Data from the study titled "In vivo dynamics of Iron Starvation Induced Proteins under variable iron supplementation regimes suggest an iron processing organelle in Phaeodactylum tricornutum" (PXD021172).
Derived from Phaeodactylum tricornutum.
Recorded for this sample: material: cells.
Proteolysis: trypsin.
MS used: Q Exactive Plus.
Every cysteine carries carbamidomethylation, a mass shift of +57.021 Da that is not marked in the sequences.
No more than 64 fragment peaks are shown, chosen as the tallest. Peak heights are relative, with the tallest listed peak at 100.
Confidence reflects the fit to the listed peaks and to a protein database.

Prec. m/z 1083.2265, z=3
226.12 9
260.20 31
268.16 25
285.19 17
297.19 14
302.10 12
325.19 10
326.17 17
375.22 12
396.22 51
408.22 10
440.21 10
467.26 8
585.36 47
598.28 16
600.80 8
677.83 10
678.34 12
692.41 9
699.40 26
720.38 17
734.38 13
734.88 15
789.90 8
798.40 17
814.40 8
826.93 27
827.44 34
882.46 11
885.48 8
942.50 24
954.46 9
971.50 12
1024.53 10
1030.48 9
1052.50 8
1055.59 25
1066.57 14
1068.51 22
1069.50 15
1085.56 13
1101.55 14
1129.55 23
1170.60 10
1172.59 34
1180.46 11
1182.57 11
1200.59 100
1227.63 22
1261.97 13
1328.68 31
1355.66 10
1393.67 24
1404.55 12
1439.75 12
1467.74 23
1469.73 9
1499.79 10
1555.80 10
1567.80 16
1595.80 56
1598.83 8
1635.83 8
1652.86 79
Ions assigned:
260.20	y2 +IK
375.22	y3 +D
585.36	y5 +PL
699.40	y6 +N
885.48	y7 +W
942.50	y8 +G
1055.59	y9 +L
1170.60	y10 +D
1227.63	y11 +G
1328.68	y12 +T
1555.80	y15 +GGL
1652.86	y16 +P
826.93	y16(2+)
1024.53	y20(2+)
302.10	b3 +DGE
814.40	b7
1030.48	b9 +ES
1129.55	b10 +V
1200.59	b11 +A
600.80	b11(2+)
677.83	b13(2+) +PG
1467.74	b14 +L
734.38	b14(2+)
1595.80	b15 +Q
798.40	b15(2+)
1635.83	y16-17
882.46	y17-17(2+)
1182.57	b11-18
789.90	b15-17(2+)
1101.55	a10
1172.59	a11
1439.75	a14
1567.80	a15
226.12	internal QP
268.16	internal VAP
325.19	internal NPL
326.17	internal PLD
396.22	internal PGLQ
440.21	internal NPLD
678.34	b13(2+) iso1
734.88	b14(2+) iso1
827.44	y16(2+) iso1
Putative peptide: DGELKRDESVAPGLQPGGLTGDLGWNPLDIK
ID confidence: possible
Competing matches: DGEIKRDESVAPGLQPGGLTGDLGWNPLDIK [possible]
The sequence fits with Ile and with Leu.
Precursor neutral mass: 3246.658 Da